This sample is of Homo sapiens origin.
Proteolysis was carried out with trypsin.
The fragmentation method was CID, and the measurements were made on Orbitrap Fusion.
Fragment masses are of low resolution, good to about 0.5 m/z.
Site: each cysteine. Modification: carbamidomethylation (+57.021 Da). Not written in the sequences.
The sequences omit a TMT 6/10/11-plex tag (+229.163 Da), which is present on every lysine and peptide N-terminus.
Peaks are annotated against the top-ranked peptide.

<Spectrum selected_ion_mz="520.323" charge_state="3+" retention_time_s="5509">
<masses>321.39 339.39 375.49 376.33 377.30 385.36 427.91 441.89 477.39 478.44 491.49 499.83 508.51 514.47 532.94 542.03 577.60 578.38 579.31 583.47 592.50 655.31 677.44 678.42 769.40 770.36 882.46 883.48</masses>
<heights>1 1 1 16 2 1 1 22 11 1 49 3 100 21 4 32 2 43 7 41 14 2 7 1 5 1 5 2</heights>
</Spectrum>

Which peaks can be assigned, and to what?
y1 +K = 376.33, y2 +T = 477.39, y3 +T = 578.38, y4 +V = 677.44, b5 = 769.40, b6 +I = 882.46, b6^2 = 441.89, b7^2 +V = 491.49, b8^2 +T = 542.03, b8-18^2 = 532.94, b9-18^2 = 583.47, b9^2 or y9-18^2 = 592.50, y1 M+1 = 377.30, y2 M+1 = 478.44, y3 M+1 = 579.31, y4 M+1 = 678.42, b5 M+1 = 770.36, b6 M+1 = 883.48

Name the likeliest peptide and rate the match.
QSPINIVTTK (prob. 0.99)

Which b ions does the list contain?
b5, b6, b7 and b8.

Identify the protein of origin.
Carbonic anhydrase 4 (CA4, P22748), residues 51 to 60.